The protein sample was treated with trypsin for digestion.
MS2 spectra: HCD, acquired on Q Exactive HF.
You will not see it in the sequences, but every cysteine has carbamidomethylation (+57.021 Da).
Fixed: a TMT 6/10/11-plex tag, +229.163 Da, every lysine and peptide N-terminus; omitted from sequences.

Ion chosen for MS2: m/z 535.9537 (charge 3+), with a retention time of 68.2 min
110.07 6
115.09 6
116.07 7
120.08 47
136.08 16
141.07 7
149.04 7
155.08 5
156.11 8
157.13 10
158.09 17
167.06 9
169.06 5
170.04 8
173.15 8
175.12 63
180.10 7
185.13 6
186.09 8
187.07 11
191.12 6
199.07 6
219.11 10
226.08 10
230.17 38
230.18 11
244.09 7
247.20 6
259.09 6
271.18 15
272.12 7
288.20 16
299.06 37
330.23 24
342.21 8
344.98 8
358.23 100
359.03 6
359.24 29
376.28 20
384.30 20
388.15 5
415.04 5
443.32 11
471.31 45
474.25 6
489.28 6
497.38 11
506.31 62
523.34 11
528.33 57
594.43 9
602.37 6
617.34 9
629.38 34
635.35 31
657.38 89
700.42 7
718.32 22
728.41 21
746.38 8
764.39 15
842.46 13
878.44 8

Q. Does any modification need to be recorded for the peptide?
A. No, none.

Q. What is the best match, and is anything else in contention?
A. QLGEANEEFALR
Est. probability: 0.99
Runners-up: none found

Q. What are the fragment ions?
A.
Imm-F	120.08
internal AL-CO	157.13
y1-NH3	158.09
internal GE-H2O	169.06
y1	175.12
internal AL	185.13
internal AN	186.09
internal GE	187.07
internal FA-CO	191.12
internal FA	219.11
internal NE-H2O	226.08
tag ion	230.17
internal NE	244.09
internal EE	259.09
y2-NH3	271.18
y2	288.20
a1	330.23
y3-NH3	342.21
b1	358.23
y3	359.24
a2	443.32
b2	471.31
y4-NH3	489.28
y4	506.31
b3	528.33
y5-H2O	617.34
a4	629.38
y5	635.35
b4	657.38
a5	700.42
b5	728.41
y6-H2O	746.38
y6	764.39
b6	842.46
y7	878.44

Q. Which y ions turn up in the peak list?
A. y1, y2, y3, y4, y5, y6 and y7.

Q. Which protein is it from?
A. Lipid droplet-regulating VLDL assembly factor AUP1 (AUP1, Q9Y679), residues 232 to 243.

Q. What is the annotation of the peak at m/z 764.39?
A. The peak at m/z 764.39 is the ion y6, which here means the last 6 residues (EEFALR), charge 1+.

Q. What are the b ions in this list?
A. b1, b2, b3, b4, b5 and b6.